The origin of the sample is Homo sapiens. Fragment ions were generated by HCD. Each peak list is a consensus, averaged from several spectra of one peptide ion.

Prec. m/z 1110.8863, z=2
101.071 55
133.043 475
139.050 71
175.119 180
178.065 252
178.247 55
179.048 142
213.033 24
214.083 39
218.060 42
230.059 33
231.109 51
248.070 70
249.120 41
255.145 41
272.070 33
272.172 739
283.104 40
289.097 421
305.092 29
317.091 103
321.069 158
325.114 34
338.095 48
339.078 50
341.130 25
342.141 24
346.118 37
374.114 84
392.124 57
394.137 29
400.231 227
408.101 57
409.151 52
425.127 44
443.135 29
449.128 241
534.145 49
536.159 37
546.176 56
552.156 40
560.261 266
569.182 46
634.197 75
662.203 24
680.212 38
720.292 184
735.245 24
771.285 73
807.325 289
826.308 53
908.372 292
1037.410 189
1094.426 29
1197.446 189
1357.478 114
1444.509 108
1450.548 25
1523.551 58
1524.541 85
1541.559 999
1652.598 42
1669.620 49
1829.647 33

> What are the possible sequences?
GSSC[Carbamidomethyl]C[Carbamidomethyl]QPSC[Carbamidomethyl]C[Carbamidomethyl]ETSC[Carbamidomethyl]C[Carbamidomethyl]QPR (very high, 99%)

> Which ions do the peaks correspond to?
Q immonium: 101.07
C(cam) immonium: 133.04
y1: 175.12
b3-H2O: 214.08
internal SC[Carbamidomethyl]-H2O: 230.06
internal SC[Carbamidomethyl]: 248.07
y2-NH3: 255.15
y2: 272.17
internal C[Carbamidomethyl]Q: 289.10
internal C[Carbamidomethyl]C[Carbamidomethyl]: 321.07
b4-H2O: 374.11
b4: 392.12
y3: 400.23
internal SC[Carbamidomethyl]C[Carbamidomethyl]: 408.10
internal C[Carbamidomethyl]C[Carbamidomethyl]Q: 449.13
b5-H2O: 534.15
internal SC[Carbamidomethyl]C[Carbamidomethyl]Q: 536.16
internal C[Carbamidomethyl]C[Carbamidomethyl]QP: 546.18
b5: 552.16
y4: 560.26
internal PSC[Carbamidomethyl]C[Carbamidomethyl]E: 634.20
b6-H2O: 662.20
b6: 680.21
y5: 720.29
internal PSC[Carbamidomethyl]C[Carbamidomethyl]ET: 735.25
y12++: 771.29
y6: 807.33
y13-H2O++: 826.31
y7: 908.37
y8: 1037.41
y9: 1197.45
y10: 1357.48
y11: 1444.51
y12-H2O: 1523.55
y12-NH3: 1524.54
y12: 1541.56
y13-NH3: 1652.60
y13: 1669.62
y14: 1829.65

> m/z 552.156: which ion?
The ion b5 gives the peak at m/z 552.156; it corresponds to the first 5 residues (GSSCC), charge 1+.